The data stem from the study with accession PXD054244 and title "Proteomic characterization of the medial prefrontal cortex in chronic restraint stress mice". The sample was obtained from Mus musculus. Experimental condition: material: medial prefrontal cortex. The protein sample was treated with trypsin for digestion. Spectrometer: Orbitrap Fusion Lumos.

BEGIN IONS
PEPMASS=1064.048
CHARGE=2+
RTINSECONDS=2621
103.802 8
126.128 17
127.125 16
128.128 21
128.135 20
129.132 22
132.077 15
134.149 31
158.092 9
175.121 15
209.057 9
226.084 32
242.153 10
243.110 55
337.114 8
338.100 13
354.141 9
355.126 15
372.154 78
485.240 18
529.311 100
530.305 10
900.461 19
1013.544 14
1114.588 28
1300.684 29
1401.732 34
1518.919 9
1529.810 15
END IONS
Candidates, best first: {"NQEILQTWTIQQDGPISR": "very strong"}
Mods: none; Molecular formula: C92H147N27O31; Source protein: KICSTOR complex protein kaptin (Kptn, Q8VCX6); Location: 234-251; Protein's organism: Mus musculus; Neutral mass: 2126.081 Da; Order not shown by the fragments: N1-Q2, Q11-D13, G14-S17
Assignments: 158.09 y1-NH3, 175.12 y1, 226.08 b2-NH3, 242.15 internal-LQ, 243.11 b2, 354.14 b3-H2O, 355.13 b3-NH3, 372.15 b3, 485.24 b4, 529.31 y5, 900.46 y8, 1013.54 y9, 1114.59 y10, 1300.68 y11, 1401.73 y12, 1529.81 y13